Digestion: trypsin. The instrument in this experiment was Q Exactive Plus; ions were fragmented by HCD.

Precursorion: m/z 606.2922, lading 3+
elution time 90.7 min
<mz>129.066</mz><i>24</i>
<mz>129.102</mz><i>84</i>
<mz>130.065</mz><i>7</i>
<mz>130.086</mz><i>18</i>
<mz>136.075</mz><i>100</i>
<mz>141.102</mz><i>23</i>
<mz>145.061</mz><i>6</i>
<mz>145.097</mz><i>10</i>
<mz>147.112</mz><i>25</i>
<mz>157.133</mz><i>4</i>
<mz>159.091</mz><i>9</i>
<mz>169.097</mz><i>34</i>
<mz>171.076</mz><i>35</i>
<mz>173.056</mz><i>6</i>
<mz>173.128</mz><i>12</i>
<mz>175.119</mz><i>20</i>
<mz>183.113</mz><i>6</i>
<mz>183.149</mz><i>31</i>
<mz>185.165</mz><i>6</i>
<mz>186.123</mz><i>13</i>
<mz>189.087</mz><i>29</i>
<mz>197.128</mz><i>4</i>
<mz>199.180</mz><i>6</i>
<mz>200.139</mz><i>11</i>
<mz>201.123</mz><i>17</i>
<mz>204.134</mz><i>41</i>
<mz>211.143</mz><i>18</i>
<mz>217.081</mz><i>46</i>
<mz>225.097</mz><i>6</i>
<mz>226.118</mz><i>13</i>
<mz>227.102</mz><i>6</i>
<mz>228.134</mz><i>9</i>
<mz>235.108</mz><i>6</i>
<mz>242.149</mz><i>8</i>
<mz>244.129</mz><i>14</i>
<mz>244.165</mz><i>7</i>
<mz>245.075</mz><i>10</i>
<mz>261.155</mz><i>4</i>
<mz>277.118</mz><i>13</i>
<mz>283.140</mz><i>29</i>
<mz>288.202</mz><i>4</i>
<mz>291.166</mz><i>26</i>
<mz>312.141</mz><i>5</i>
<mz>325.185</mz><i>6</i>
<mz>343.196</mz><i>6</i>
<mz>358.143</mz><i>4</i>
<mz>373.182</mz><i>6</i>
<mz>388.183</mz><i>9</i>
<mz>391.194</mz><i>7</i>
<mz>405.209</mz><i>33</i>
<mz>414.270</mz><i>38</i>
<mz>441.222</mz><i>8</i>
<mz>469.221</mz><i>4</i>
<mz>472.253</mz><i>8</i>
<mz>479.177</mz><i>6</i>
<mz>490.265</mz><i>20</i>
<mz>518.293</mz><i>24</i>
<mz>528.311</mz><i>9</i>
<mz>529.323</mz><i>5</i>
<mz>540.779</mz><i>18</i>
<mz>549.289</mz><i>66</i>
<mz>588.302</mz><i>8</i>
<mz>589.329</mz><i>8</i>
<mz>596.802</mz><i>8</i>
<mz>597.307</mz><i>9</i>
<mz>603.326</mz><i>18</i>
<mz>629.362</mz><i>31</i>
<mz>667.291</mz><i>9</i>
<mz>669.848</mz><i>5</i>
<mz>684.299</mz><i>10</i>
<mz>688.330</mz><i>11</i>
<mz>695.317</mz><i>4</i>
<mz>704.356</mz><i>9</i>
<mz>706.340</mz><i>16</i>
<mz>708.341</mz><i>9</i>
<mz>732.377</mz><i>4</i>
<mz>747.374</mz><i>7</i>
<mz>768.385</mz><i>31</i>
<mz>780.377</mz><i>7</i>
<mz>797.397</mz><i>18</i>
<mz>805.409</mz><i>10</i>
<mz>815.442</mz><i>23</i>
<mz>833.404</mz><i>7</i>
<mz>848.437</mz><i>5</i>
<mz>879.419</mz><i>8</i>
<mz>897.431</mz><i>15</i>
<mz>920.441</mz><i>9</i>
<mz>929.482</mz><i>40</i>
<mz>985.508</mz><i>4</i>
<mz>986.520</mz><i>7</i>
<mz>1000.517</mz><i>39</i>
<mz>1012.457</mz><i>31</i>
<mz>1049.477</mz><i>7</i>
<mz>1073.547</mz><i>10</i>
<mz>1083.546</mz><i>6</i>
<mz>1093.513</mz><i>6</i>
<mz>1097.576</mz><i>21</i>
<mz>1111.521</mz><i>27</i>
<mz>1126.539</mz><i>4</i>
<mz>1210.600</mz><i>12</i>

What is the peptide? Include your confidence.
* TDFDKVVDEYSLNSGK (0.99)

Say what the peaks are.
129.10 (y1-H2O), 130.09 (y1-NH3), 136.08 (immonium Y), 147.11 (y1), 186.12 (y2-H2O), 189.09 (a2), 204.13 (y2), 217.08 (b2), 291.17 (y3), 343.20 (internal DKV), 388.18 (y4-NH3), 405.21 (y4), 479.18 (b4), 490.27 (internal FDKV), 518.29 (y5), 588.30 (y6-NH3), 669.85 (y12++), 688.33 (b6-H2O), 706.34 (b6), 768.39 (y7), 805.41 (b7), 879.42 (y8-H2O), 897.43 (y8), 920.44 (b8), 1012.46 (y9), 1049.48 (b9), 1093.51 (y10-H2O), 1111.52 (y10), 1210.60 (y11)
Another precursor seems to contribute: IPANWTNPLGK [z=2] - 211.14 (b2), 414.27 (y4), 528.31 (y5), 629.36 (y6), 797.40 (b7), 815.44 (y7), 929.48 (y8), 1000.52 (y9), 1097.58 (y10)